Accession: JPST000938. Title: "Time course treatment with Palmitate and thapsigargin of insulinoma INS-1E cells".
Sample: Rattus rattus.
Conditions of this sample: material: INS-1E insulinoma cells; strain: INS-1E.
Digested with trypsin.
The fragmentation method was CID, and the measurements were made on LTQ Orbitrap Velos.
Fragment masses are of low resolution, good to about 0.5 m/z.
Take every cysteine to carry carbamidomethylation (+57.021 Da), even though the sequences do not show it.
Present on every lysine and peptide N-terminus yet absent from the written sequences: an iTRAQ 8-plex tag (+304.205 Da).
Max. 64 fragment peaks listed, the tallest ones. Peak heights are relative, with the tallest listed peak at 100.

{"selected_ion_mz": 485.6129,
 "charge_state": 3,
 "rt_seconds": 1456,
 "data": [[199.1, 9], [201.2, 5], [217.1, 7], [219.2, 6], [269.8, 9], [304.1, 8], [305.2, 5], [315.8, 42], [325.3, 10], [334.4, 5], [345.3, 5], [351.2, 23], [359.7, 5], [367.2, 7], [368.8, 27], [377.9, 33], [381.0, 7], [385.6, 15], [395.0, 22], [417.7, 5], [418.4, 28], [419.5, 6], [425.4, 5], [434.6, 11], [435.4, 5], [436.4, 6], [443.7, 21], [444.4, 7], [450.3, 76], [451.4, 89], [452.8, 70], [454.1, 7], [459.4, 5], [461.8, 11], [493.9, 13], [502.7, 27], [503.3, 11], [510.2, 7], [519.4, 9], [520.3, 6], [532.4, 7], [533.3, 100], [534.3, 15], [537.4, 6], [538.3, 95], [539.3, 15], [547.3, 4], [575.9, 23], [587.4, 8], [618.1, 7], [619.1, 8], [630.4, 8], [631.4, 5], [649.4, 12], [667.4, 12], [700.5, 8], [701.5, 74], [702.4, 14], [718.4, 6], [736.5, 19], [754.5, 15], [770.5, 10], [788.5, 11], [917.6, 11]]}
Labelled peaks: [(451.4, "y1 +K"), (538.3, "y2 +S"), (269.8, "y2^2"), (667.4, "y3 +E"), (334.4, "y3^2"), (754.5, "y4 +S"), (377.9, "y4^2"), (461.8, "y6^2 +PA"), (519.4, "y7^2 +D"), (418.4, "b1 +I"), (533.3, "b2 +D"), (630.4, "b3 +P"), (315.8, "b3^2"), (701.5, "b4 +A"), (351.2, "b4^2"), (788.5, "b5 +S"), (395.0, "b5^2"), (917.6, "b6 +E"), (459.4, "b6^2"), (502.7, "b7^2 +S"), (649.4, "y3-H2O"), (368.8, "y4-H2O^2"), (452.8, "y6-H2O^2"), (770.5, "b5-H2O"), (450.3, "b6-H2O^2"), (493.9, "b7-H2O^2"), (419.5, "b1 M+1"), (534.3, "b2 M+1"), (539.3, "y2 M+1"), (702.4, "b4 M+1")]
Best candidate: IDPASESK [very strong]
Formula: C49[13C]14H107N15[15N]2O21
Monoisotopic mass: 1453.8238 Da
Explained intensity: 76%
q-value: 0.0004
Neutral mass: 1453.817 Da
Order not shown by the fragments: none